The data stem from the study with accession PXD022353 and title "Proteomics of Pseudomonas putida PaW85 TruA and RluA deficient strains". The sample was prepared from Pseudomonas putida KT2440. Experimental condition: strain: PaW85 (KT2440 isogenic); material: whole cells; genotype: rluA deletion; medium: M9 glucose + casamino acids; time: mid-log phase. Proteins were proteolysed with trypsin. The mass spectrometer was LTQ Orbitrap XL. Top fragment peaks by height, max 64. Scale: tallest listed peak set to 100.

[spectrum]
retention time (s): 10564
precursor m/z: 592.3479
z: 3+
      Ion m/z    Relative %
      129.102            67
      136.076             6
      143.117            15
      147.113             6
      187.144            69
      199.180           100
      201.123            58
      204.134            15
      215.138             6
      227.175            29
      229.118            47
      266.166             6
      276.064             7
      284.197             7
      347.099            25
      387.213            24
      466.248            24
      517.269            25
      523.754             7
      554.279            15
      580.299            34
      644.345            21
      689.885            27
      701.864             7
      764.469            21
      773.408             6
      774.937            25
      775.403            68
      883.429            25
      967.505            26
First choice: ILGITAEAEIGKIYVGK (90%)
Monoisotopic mass: 1774.0240 Da; Matched intensity: 37%; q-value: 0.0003; Taxon: Pseudomonas putida; Measured neutral mass: 1774.022 Da; Order taken from the database: T5-I10, G11-V15
Annotation: 129.102: y1-18 | 136.076: Imm-Y | 147.113: y1 | 199.180: a2 | 204.134: y2 | 227.175: b2 | 284.197: b3 | 689.885: y13(2+) | 764.469: y7 | 774.937: y15(2+)